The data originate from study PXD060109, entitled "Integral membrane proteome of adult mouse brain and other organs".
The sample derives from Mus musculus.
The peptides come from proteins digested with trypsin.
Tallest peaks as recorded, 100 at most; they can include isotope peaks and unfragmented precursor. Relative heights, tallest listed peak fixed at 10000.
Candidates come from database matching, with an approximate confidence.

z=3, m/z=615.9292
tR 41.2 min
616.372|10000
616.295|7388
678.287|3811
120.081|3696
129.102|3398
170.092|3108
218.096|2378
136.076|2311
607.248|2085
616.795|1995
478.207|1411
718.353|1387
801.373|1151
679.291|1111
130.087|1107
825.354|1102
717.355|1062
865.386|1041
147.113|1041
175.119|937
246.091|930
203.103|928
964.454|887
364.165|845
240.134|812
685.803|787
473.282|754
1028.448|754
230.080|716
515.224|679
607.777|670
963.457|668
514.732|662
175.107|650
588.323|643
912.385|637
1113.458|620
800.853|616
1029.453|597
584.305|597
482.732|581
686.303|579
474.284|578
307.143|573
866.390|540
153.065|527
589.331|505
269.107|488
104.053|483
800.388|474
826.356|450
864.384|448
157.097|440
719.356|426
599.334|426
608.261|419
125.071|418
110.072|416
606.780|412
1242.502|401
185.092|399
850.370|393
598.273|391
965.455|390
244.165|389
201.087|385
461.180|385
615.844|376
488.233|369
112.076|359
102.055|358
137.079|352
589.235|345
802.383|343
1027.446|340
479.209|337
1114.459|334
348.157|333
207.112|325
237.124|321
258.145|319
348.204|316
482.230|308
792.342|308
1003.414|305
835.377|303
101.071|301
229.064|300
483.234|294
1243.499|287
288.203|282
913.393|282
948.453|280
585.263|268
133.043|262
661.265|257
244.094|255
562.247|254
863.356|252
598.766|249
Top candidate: NMTEKESNSFAENGC[Carbamidomethyl]K
Confidence: almost certain
Lower-ranked matches: none close
Formula: C73H116N22O30S2; Calculated mass: 1844.7669 Da; Precursor error: -0.6 ppm; Intensity explained: 37%; Source protein: Lathosterol oxidase (Sc5d, O88822); Position in protein: 271-286; Organism: Mus musculus
Labelled peaks:
* 102.055 = E immonium
* 104.053 = M immonium
* 120.081 = F immonium
* 129.102 = y1-H2O
* 130.087 = y1-NH3
* 133.043 = C(cam) immonium
* 147.113 = y1
* 218.096 = a2
* 229.064 = b2-NH3
* 246.091 = b2
* 307.143 = y2
* 348.157 = int. FAE
* 364.165 = y3
* 461.180 = y4-NH3
* 478.207 = y4
* 479.209 = y4 13C
* 488.233 = int. TEKE
* 589.235 = y5-H2O
* 607.248 = y5
* 661.265 = y6-NH3
* 678.287 = y6
* 679.291 = y6 13C
* 685.803 = y12^2
* 686.303 = y12^2 13C
* 792.342 = y14-NH3^2
* 800.853 = y14^2
* 825.354 = y7
* 826.356 = y7 13C
* 912.385 = y8
* 913.393 = y8 13C
* 1003.414 = b9-H2O
* 1113.458 = y10
* 1114.459 = y10 13C
* 1242.502 = y11
* 1243.499 = y11 13C
Probably mixed in: TTYM[Oxidation]EDGQIR (2+, m/z 615.28): y1 175.119, b2 203.103, y2 288.203, y4 473.282, y6 717.355, y7 864.384, y8 1027.446